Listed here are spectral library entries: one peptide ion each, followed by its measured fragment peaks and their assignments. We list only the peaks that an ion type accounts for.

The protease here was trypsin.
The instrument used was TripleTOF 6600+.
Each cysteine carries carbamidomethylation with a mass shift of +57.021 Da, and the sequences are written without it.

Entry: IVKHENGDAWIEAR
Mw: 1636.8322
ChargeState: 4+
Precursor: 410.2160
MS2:
158.091|3 [y1-NH3],
159.094|29 [imm W],
175.121|9 [y1],
213.157|7 [b2],
246.158|26 [y2],
357.187|5 [y3-H2O],
375.199|100 [y3],
488.284|31 [y4],
632.339|3 [b11++],
893.448|5 [b8],
964.483|19 [b9],
1150.566|22 [b10]
Confidence: confident, 99%

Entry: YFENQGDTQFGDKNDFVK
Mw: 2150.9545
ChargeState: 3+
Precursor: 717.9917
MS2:
120.081|26 [imm F],
130.085|5 [y1-NH3],
136.075|58 [imm Y],
147.111|8 [y1],
246.182|6 [y2],
277.116|5 [int FE],
283.144|97 [a2],
311.138|43 [b2],
393.246|8 [y3],
440.181|15 [b3],
554.220|4 [b4],
622.318|4 [y5],
663.639|8 [y17+++],
665.259|4 [b5-NH3],
682.285|6 [b5],
750.412|7 [y6],
790.878|4 [y14-H2O++],
791.360|16 [y14-NH3++],
912.417|17 [y16-H2O++],
912.905|37 [y16-NH3++],
922.451|23 [y8],
1069.539|12 [y9],
1180.559|4 [y10-NH3],
1298.635|12 [y11],
1413.661|6 [y12],
1470.689|55 [y13],
1598.744|12 [y14],
1695.768|6 [y15-NH3],
1712.778|53 [y15],
1841.835|100 [y16],
1988.884|23 [y17],
2151.958|17 [parent]
Confidence: confident, 99%